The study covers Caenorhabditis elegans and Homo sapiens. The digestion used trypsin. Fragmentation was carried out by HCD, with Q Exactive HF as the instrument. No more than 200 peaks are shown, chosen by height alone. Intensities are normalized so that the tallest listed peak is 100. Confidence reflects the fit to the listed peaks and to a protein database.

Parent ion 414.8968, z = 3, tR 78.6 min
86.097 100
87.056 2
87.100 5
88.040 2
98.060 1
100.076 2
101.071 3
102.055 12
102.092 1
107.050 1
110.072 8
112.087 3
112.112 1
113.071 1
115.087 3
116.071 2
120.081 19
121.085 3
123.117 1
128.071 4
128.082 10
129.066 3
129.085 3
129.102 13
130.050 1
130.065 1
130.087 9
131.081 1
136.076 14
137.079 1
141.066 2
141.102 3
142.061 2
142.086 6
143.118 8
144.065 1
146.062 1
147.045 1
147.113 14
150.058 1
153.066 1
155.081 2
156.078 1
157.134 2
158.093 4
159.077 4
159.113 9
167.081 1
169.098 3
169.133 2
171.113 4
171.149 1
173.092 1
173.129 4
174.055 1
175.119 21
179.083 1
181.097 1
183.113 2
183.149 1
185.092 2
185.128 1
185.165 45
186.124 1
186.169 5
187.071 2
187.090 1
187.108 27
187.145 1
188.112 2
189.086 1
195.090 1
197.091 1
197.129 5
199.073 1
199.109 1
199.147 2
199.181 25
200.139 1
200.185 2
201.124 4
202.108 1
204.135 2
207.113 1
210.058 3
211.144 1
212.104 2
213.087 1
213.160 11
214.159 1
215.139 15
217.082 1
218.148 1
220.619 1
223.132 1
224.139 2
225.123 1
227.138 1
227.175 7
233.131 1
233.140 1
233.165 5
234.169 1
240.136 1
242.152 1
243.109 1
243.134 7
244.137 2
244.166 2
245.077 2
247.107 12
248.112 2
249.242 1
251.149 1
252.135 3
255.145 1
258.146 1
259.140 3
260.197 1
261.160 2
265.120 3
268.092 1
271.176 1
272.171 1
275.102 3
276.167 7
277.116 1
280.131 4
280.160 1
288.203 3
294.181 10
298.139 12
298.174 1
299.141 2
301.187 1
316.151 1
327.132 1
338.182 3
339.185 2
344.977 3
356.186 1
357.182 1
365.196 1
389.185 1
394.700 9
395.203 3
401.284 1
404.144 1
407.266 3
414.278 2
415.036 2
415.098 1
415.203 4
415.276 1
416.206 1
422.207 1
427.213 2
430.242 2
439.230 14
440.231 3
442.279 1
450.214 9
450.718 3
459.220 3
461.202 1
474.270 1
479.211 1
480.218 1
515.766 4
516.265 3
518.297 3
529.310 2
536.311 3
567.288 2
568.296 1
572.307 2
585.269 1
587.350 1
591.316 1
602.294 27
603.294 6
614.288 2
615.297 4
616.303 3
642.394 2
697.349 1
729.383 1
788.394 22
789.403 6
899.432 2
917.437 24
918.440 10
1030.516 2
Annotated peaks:
ion	m/z
y1 +R	175.119
y2 +T	276.167
y3 +Y	439.230
y4 +Y	602.294
y5 +K[Carboxymethyl]	788.394
y5(2+)	394.700
y6 +E	917.437
y6(2+)	459.220
y7 +I	1030.516
y7(2+)	515.766
y8(2+) +L	572.307
b2 +VL	213.160
y1-17	158.093
y2-17	259.140
y3-17	422.207
y4-17	585.269
y6-18	899.432
y6-18(2+)	450.214
a2	185.165
int LI-28	199.181
int IE-28	215.139
int IE-18	225.123
int LI	227.175
int IE	243.134
int YT-18	247.107
int YT	265.120
int EK[Carboxymethyl]-18	298.139
int YY-28	299.141
int EK[Carboxymethyl]	316.151
int YY	327.132
int EK[Carboxymethyl]Y-18	461.202
int EK[Carboxymethyl]Y	479.211
L/I immonium	86.097
E immonium	102.055
R-17 immonium	112.087
Y immonium	136.076
L/I immonium+i	87.100
Y immonium+i	137.079
a2+i	186.169
int LI-28+i	200.185
int IE+i	244.137
int YT-18+i	248.112
y5(2+)+i	395.203
y3+i	440.231
y6-18(2+)+i	450.718
y7(2+)+i	516.265
y4+i	603.294
y5+i	789.403
y6+i	918.440
Peptide call: VLIEK[Carboxymethyl]YYTR
Estimated confidence: 75%
Other candidates: none found
Neutral mass: 1241.669 Da